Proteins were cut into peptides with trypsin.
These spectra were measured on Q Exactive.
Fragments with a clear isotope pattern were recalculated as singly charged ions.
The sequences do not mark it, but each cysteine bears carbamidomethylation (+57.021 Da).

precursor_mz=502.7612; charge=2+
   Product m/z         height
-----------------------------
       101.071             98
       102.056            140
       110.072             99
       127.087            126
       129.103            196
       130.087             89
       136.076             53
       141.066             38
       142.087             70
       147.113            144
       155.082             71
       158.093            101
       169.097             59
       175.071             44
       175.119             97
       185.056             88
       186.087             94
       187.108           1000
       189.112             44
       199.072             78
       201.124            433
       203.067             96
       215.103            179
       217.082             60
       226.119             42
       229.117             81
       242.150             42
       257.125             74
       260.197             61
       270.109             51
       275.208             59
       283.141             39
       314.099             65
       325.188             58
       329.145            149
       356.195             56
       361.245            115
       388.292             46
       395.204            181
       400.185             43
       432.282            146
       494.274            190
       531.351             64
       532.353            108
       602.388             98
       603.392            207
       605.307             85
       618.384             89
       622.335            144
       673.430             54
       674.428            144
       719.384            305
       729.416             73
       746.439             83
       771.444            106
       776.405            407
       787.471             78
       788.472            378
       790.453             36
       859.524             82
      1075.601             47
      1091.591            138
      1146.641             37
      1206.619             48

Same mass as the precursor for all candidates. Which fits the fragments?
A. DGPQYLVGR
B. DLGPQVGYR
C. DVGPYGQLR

B; DLGPQVGYR. Matched fragment ions of the b and y series: 2 for A, 7 for B and 2 for C.

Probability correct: 0.99
Interpreted peaks: 101.07 is Imm-Q, 136.08 is Imm-Y, 158.09 is y1-NH3, 175.12 is y1, 201.12 is a2, 229.12 is b2, 283.14 is GPQ internal, 325.19 is PQV internal, 395.20 is y3, 494.27 is y4, 605.31 is y5-NH3, 622.34 is y5, 719.38 is y6, 776.41 is y7